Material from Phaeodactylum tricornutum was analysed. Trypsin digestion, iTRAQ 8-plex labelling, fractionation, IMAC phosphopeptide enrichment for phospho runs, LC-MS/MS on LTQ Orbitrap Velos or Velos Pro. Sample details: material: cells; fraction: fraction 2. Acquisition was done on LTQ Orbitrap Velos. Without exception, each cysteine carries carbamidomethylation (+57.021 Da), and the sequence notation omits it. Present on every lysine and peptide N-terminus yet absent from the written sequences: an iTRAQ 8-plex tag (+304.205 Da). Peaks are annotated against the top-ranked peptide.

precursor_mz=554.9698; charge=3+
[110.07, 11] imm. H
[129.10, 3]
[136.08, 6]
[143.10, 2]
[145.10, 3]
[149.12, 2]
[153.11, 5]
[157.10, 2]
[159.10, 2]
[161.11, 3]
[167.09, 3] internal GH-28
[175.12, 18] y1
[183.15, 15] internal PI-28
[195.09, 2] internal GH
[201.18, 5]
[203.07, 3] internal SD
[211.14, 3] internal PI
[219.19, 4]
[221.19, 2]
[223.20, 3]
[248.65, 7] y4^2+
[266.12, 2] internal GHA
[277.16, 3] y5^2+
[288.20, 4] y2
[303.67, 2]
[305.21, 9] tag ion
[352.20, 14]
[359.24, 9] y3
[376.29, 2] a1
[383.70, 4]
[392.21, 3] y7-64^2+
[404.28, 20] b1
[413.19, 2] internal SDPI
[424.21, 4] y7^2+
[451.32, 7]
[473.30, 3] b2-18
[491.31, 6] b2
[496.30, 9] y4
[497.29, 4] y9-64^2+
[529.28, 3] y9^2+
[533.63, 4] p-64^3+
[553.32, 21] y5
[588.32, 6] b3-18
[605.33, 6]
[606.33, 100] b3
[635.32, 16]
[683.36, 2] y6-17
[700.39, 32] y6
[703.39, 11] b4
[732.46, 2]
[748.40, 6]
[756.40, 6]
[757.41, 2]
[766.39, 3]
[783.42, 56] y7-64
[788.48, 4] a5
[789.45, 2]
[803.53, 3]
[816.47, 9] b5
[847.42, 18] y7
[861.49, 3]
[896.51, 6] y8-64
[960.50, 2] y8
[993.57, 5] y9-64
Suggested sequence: VSDPIM(+15.99)FGHAIR
Estimated probability: 99%
Other possibilities: n/a
Elemental formula: C67[13C]7H119N20[15N]O20S
Mass error: +0.6 ppm
Explained intensity: 78%
Backbone bonds with an ion: 11 of 11